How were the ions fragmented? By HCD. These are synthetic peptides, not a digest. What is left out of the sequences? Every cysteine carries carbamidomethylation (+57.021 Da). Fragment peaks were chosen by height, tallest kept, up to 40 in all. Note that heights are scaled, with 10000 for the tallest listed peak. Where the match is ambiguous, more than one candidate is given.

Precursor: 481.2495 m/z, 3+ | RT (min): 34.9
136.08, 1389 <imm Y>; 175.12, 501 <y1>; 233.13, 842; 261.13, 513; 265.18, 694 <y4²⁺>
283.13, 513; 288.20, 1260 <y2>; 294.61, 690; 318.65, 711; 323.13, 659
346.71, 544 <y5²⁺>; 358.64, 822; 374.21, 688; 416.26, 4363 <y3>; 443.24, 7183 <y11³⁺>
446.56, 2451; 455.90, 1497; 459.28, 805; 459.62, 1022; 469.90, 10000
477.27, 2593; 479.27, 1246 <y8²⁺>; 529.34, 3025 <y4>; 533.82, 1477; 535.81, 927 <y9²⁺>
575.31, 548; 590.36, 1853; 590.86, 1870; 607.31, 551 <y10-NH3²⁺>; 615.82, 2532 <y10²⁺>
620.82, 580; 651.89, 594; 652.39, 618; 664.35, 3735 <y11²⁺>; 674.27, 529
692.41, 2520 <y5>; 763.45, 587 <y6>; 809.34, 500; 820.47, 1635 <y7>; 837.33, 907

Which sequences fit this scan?
NPCLHGAYLQLR (confidence 0.99)